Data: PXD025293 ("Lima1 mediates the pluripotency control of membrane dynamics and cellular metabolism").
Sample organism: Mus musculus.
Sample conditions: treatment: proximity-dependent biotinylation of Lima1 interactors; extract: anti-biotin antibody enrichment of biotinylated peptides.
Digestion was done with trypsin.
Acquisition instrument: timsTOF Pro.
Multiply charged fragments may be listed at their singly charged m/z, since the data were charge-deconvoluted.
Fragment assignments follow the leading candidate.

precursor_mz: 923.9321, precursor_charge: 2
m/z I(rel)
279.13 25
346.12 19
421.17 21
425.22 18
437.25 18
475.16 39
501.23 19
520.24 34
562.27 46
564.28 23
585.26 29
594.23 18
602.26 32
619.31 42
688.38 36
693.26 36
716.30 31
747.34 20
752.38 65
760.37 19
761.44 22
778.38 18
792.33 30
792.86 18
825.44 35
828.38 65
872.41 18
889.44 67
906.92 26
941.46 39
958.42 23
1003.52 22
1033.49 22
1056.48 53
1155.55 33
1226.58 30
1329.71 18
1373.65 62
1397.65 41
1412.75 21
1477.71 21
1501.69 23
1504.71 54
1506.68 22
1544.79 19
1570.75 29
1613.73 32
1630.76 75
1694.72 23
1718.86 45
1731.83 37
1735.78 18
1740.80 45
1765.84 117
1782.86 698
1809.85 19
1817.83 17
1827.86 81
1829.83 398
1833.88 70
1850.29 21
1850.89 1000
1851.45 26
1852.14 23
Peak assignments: 752.38 -> y6 | 889.44 -> y7 | 1504.71 -> y12 | 1731.83 -> y15 | 585.26 -> b6 | 716.30 -> b7 | 958.42 -> b9 | 688.38 -> y6-CH4SO | 825.44 -> y7-CH4SO | 872.41 -> y7-NH3 | 828.38 -> b15-NH3^2
Ranking:
1. DGGLQNMELHGM[Oxidation]IM[Oxidation]LR - high, 90%
Formula: C75H127N23O25S3
Theoretical neutral mass: 1845.8536 Da
Precursor error: -2.1 ppm
Matched intensity: 11%
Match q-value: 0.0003
Source protein: Coatomer subunit delta (Arcn1, Q5XJY5)
Taxon: Mus musculus
Observed mass: 1845.850 Da